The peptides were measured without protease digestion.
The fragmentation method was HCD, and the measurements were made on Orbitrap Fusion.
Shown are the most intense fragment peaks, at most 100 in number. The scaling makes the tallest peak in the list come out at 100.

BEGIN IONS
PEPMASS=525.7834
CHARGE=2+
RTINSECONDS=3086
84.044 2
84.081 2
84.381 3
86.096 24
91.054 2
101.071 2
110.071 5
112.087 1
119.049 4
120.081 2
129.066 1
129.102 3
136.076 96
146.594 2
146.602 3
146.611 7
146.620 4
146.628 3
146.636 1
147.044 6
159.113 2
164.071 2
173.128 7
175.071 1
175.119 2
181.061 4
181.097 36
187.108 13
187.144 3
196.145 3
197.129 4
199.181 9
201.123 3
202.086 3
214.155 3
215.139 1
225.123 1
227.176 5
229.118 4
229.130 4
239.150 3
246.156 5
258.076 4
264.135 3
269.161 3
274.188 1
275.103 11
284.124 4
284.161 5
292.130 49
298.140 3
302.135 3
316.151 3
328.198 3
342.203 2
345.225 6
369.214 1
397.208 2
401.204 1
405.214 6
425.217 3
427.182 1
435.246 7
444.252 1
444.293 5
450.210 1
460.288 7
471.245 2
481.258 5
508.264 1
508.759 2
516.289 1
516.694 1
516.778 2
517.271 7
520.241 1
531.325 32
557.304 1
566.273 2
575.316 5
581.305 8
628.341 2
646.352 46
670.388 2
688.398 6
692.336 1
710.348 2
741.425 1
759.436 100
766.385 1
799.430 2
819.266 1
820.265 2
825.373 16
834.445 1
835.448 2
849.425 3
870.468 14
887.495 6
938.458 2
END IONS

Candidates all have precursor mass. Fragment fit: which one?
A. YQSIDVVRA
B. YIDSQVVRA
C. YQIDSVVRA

C
b and y ions matched in the spectrum: 8 for A, 6 for B and 12 for C.

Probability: 99%
Interpreted peaks: imm. Q-NH3 (84.044) | imm. L/I (86.096) | imm. Q (101.071) | imm. R-NH3 (112.087) | imm. Y (136.076) | internal SV-CO (159.113) | internal SV (187.108) | internal ID-CO (201.123) | internal ID (229.118) | y2-NH3 (229.130) | y2 (246.156) | a2 (264.135) | b2-NH3 (275.103) | internal DSV-H2O (284.124) | b2 (292.130) | internal IDS-H2O (298.140) | internal DSV (302.135) | internal IDS (316.151) | y3-NH3 (328.198) | y3 (345.225) | internal DSVV (401.204) | b3 (405.214) | y8-H2O++ (435.246) | y8++ (444.252) | y4 (444.293) | b8++ (481.258) | p-H2O++ (516.778) | p-NH3++ (517.271) | b4 (520.241) | y5 (531.325) | y6-H2O (628.341) | y6 (646.352) | y7-H2O (741.425) | y7 (759.436) | y8-NH3 (870.468) | y8 (887.495)
Another precursor seems to contribute: LLDEPTNHL [z=2] - b2 (227.176) | y2 (269.161) | b3 (342.203) | b4 (471.245) | y5 (581.305) | y6 (710.348) | y7 (825.373) | y8 (938.458)